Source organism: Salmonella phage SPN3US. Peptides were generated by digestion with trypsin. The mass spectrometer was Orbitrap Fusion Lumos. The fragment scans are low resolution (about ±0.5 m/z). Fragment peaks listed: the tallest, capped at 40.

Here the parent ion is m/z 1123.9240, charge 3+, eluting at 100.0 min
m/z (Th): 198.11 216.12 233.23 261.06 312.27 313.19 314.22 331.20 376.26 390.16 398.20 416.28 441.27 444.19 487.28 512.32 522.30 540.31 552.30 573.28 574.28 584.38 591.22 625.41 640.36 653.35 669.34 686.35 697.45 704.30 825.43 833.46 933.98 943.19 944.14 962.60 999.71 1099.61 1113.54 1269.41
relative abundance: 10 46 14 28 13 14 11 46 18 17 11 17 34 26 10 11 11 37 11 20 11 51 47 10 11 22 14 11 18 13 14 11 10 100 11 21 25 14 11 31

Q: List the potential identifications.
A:
  NTDIM(ox)IEPTLEVIPNSVSSITHHQLPAALGR (0.99)

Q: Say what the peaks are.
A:
* 416.28 = y4
* 487.28 = y5
* 584.38 = y6
* 697.45 = y7
* 825.43 = y8
* 962.60 = y9
* 1099.61 = y10
* 943.19 = y18(2+)
* 999.71 = y19(2+)
* 1113.54 = y21(2+)
* 1269.41 = y24(2+)
* 216.12 = b2
* 331.20 = b3
* 444.19 = b4
* 591.22 = b5
* 704.30 = b6
* 833.46 = b7
* 398.20 = y4-18
* 198.11 = b2-18
* 313.19 = b3-18
* 573.28 = b5-18
* 686.35 = b6-18